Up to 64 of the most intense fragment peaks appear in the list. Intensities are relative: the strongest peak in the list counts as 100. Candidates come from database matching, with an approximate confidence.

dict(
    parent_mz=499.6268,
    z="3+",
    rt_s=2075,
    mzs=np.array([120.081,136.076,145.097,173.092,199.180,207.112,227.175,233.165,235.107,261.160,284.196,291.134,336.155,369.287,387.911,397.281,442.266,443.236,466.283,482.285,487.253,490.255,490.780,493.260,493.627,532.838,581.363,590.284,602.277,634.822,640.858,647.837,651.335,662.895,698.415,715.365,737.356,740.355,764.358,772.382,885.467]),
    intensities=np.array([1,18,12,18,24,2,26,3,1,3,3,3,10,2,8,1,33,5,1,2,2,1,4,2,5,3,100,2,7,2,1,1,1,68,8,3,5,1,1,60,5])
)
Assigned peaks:
imm Y: 136.08
a2: 145.10
b2: 173.09
int LL-CO: 199.18
int AY-CO: 207.11
int LL: 227.18
int AY: 235.11
b3: 336.16
y10+++: 387.91
y11+++: 442.27
y4: 482.29
prec-H2O+++: 493.63
y9++: 532.84
y10++: 581.36
y11++: 662.90
y12++: 698.42
Proposed sequence: TAYPSLRLLHAVR
Match confidence: 90%
Alternative assignments: n/a
PTMs: none | Error: -2.5 ppm | Intensity explained: 74% | Cleavages seen: 5 of 12 | Precursor neutral mass: 1495.859 Da

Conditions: Peptide fragmentation: HCD. Source: synthetic peptides.